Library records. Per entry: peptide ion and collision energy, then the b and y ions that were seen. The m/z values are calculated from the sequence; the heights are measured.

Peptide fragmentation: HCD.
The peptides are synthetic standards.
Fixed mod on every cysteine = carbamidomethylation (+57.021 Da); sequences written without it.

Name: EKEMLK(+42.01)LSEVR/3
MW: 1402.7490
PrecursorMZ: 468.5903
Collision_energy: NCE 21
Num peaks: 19
175.119 4 y(1)
245.635 9 y(4)^2+
258.145 1 b(2)
274.187 14 y(2)
302.177 13 y(5)^2+
387.229 23 y(6)^2+
401.212 17 b(6)^2+
403.230 18 y(3)
443.771 8 y(7)^2+
457.754 6 b(7)^2+
490.262 100 y(4)
501.270 2 b(8)^2+
518.228 3 b(4)
603.346 89 y(5)
631.312 12 b(5)
637.860 2 y(10)^2+
773.452 10 y(6)
801.417 15 b(6)
914.502 2 b(7)

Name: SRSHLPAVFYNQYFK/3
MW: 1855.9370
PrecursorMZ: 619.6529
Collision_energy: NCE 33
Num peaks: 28
147.113 13 y(1)
234.619 8 b(4)^2+
244.140 2 b(2)
291.161 21 b(5)^2+
294.181 11 y(2)
339.688 24 b(6)^2+
375.206 64 b(7)^2+
424.741 14 b(8)^2+
457.245 14 y(3)
468.231 72 b(4)
498.275 7 b(9)^2+
505.243 2 y(7)^2+
579.806 2 b(10)^2+
581.315 100 b(5)
585.303 7 y(4)
636.828 3 b(11)^2+
638.822 7 y(10)^2+
699.346 20 y(5)
700.857 5 b(12)^2+
749.405 18 b(7)
782.389 1 b(13)^2+
848.474 16 b(8)
862.409 30 y(6)
995.542 5 b(9)
1009.478 47 y(7)
1108.546 23 y(8)
1179.583 14 y(9)
1276.636 13 y(10)

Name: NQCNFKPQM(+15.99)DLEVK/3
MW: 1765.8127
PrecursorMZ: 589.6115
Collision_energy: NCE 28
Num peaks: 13
147.113 17 y(1)
246.181 27 y(2)
375.224 3 y(3)
396.677 10 b(6)^2+
403.139 4 b(3)
488.244 97 y(8)^2+
552.292 5 y(9)^2+
603.335 13 y(5)
682.848 11 y(11)^2+
750.370 24 y(6)
792.346 11 b(6)
878.429 11 y(7)
975.482 100 y(8)

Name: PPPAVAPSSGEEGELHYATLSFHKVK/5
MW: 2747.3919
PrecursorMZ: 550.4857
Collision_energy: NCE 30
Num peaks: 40
147.113 9 y(1)
195.113 7 b(2)
246.181 6 y(2)
256.171 5 y(4)^2+
329.705 3 y(5)^2+
363.203 35 b(4)
373.221 5 y(6)^2+
374.276 9 y(3)
429.763 1 y(7)^2+
444.247 4 y(11)^3+
462.271 77 b(5)
480.287 1 y(8)^2+
481.942 3 y(12)^3+
511.335 12 y(4)
515.806 7 y(9)^2+
533.308 100 b(6)
543.963 8 y(14)^3+
586.977 2 y(15)^3+
597.338 6 y(10)^2+
629.992 1 y(16)^3+
648.999 7 y(17)^3+
658.404 6 y(5)
665.867 14 y(11)^2+
678.009 7 y(18)^3+
707.020 5 y(19)^3+
717.393 4 b(8)
722.409 8 y(12)^2+
739.371 13 y(20)^3+
745.436 15 y(6)
786.930 4 y(13)^2+
815.441 29 y(14)^2+
858.520 4 y(7)
879.962 19 y(15)^2+
944.484 6 y(16)^2+
959.567 7 y(8)
972.994 12 y(17)^2+
1016.510 8 y(18)^2+
1030.604 9 y(9)
1060.026 2 y(19)^2+
1193.668 7 y(10)

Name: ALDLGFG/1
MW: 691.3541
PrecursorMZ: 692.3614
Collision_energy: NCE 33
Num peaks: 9
185.128 16 b(2)
223.108 10 y(2)
280.129 9 y(3)
300.155 100 b(3)
393.213 13 y(4)
413.239 11 b(4)
470.261 30 b(5)
508.240 4 y(5)
617.329 20 b(6)

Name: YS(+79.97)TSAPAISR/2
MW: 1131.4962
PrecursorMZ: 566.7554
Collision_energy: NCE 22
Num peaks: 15
175.119 4 y(1)
262.151 13 y(2)
272.166 5 y(5)^2+
331.069 16 b(2)
375.235 5 y(3)
401.725 3 y(8)^2+
446.272 4 y(4)
485.224 3 y(9)^2+
519.149 3 b(4)
543.325 100 y(5)
590.186 5 b(5)
614.362 22 y(6)
701.394 32 y(7)
802.442 30 y(8)
969.440 15 y(9)

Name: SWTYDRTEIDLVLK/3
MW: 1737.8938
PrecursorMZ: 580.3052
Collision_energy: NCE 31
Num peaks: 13
147.113 14 y(1)
260.197 22 y(2)
274.119 33 b(2)
359.265 4 y(3)
375.166 2 b(3)
472.349 8 y(4)
543.830 5 y(9)^2+
587.376 3 y(5)
601.343 6 y(10)^2+
682.875 22 y(11)^2+
700.460 2 y(6)
733.398 100 y(12)^2+
826.438 2 y(13)^2+

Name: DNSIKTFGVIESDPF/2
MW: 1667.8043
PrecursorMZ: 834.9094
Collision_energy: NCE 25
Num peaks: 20
166.086 3 y(1)
230.077 2 b(2)
263.139 100 y(2)
317.109 2 b(3)
378.166 8 y(3)
430.193 2 b(4)
465.198 3 y(4)
538.293 2 b(10)^2+
594.241 4 y(5)
602.814 1 b(11)^2+
659.336 2 b(6)
707.325 6 y(6)
806.393 4 y(7)
863.426 1 b(8)
962.494 9 b(9)
1075.578 8 b(10)
1204.621 4 b(11)
1239.626 2 y(11)
1291.653 2 b(12)
1406.680 19 b(13)